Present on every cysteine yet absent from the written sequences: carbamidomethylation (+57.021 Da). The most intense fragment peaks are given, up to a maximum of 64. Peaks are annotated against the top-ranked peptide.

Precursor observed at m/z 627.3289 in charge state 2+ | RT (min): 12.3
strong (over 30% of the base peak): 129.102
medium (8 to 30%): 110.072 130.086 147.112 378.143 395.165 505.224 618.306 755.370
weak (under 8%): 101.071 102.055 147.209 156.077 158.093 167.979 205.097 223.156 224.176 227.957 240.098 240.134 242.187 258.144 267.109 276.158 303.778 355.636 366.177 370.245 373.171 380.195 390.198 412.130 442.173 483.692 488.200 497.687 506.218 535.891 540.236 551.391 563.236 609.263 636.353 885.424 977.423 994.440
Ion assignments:
- y1 +K, 147.112
- y2 +E, 276.158
- y3 +N, 390.198
- y4 +D, 505.224
- y5 +I, 618.306
- y6 +H, 755.370
- b2 +LK, 242.187
- b3 +Q, 370.245
- b5 +EH, 636.353
- y1-H2O, 129.102
- y1-NH3, 130.086
- y2-H2O, 258.144
- y3-NH3, 373.171
- y4-NH3, 488.200
- y8-H2O, 994.440
- b2-H2O, 224.176
- internal-HID, 366.177
- internal-EHI, 380.195
- internal-QEH, 395.165
- Imm-Q, 101.071
- Imm-E, 102.055
- Imm-H, 110.072
Candidate: LKQEHIDNEK 99%
PTMs: none
Chemical formula: C53H88N16O19
Precursor mass error: +1.7 ppm
Explained intensity: 69%
Bonds covered: 8 of 9
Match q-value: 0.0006
From protein: Apolipophorins (apolpp, Q9V496)
Taxon: Drosophila melanogaster

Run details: Source organism: Drosophila melanogaster. The proteins had been digested by trypsin. These are HCD spectra acquired on Q Exactive.